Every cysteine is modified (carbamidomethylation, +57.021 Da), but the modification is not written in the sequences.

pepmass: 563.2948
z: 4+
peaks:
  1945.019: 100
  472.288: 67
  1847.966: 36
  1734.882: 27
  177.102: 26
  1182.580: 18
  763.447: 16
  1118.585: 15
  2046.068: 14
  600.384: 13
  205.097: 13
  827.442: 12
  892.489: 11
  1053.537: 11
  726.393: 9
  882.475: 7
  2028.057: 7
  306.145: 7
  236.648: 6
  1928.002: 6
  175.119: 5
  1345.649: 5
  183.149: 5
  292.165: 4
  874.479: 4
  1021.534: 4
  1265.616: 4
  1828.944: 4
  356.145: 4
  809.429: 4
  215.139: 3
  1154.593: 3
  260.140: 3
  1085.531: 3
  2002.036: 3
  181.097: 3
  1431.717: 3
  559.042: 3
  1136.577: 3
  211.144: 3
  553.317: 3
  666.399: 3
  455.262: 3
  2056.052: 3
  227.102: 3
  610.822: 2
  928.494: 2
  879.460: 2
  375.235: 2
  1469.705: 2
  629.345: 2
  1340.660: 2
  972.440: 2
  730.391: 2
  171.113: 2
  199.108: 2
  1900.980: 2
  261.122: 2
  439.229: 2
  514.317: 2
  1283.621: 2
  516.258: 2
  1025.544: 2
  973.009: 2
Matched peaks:
171.11 → internal TP-CO
175.12 → y1
177.10 → a2
181.10 → internal TP-H2O
183.15 → internal PL-CO
199.11 → internal TP
205.10 → b2
211.14 → internal PL
227.10 → internal PE
236.65 → y4++
292.17 → internal YK
306.15 → b3
356.15 → internal PEE
375.24 → y3
455.26 → y4-NH3
472.29 → y4
514.32 → internal PLFR
516.26 → internal FRPD
559.04 → parent-NH3++++
600.38 → y5
726.39 → internal PLFRPD
763.45 → y6
874.48 → y7-H2O
892.49 → y7
973.01 → y16++
1021.53 → y8
1118.59 → y9
1340.66 → b12-H2O
1431.72 → y12
1469.71 → b13-H2O
1734.88 → y14
1847.97 → y15
1928.00 → y16-NH3
1945.02 → y16
2028.06 → y17-H2O
2046.07 → y17
First choice: GFTPLFRPDTPEEYKPTVR (99%)
Formula: C104H156N26O30 | Calculated monoisotopic mass: 2249.1481 Da | Mass error: +0.9 ppm | Backbone bonds with an ion: 13 of 18 | Order not shown by the fragments: G1-F2, F6-R7, P8-T10, T17-V18

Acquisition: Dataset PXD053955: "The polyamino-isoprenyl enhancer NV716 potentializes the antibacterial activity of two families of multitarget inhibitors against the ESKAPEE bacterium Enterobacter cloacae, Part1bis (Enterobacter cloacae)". Sample from Enterobacter cloacae. The study tests whether the membrane-permeabilizing enhancer NV716 lets oxadiazolone (OX) and cyclipostin/cyclophostin (CyC) inhibitors act on Enterobacter cloacae. It identifies their protein targets by click-chemistry activity-based protein profiling. Cultures were treated with alkyne probes iBPyneOX or CyC32yne plus NV716, or DMSO plus NV716 as the control. Biotin-clicked proteins were enriched on streptavidin and compared by label-free quantification. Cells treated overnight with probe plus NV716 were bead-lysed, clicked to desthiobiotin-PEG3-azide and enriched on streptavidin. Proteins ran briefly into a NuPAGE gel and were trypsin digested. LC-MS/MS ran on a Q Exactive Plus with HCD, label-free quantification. The proteins underwent trypsin digestion. Spectra were acquired on Q Exactive Plus. Peaks come from MaxQuant's processed lists, in which most multiply charged fragments are given as 1+.